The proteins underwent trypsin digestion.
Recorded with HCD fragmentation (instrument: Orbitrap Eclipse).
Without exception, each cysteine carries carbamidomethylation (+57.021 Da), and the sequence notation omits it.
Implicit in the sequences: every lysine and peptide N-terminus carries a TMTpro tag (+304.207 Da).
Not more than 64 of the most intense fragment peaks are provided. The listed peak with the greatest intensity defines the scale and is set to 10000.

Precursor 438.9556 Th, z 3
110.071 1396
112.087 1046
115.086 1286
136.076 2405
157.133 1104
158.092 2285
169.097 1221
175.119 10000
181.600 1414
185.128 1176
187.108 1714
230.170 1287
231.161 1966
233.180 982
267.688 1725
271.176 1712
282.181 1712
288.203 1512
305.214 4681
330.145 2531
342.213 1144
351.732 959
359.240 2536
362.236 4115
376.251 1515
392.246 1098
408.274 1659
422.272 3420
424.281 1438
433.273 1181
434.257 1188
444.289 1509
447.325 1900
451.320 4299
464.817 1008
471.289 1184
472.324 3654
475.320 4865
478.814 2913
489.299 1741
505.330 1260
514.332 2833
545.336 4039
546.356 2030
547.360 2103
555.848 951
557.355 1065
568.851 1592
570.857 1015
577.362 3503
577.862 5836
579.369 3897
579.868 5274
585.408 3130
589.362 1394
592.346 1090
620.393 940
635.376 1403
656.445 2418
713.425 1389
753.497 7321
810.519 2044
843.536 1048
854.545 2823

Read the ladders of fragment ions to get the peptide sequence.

A precursor at m/z 438.9556 with charge 3+ means a neutral mass of 1313.845 Da.

y ions: C-terminus first, starting mass water plus a proton (19.018):
y1 175.119: +156.101 = R
y2 288.203: +113.084 = L/I
y3 359.240: +71.037 = A
y4 472.324: +113.084 = L/I
y5 585.408: +113.084 = L/I
y6 656.445: +71.037 = A
y7 753.497: +97.052 = P
y8 854.545: +101.048 = T
Taking the last y ion from MH+ leaves 460.31 = R with the terminal +304.21

It matches RTPALIALR, which is 1313.847 Da by calculation. The steps do not tell L from I, so the letters chosen there are not shown by the ladders.

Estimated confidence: 99%
Peak assignments:
mz,ion
175.119,y1
753.497,y7
305.214,whole tag
545.336,b2-NH3
472.324,y4
422.272,b5++
585.408,y5
478.814,b6++
514.332,b7++
854.545,y8
359.240,y3
656.445,y6
158.092,y1-NH3
231.161,b1++
271.176,y2-NH3
282.181,internal PAL
288.203,y2
713.425,b4-NH3
505.330,b7-H2O++
342.213,y3-NH3
843.536,b5
112.087,Imm-R-NH3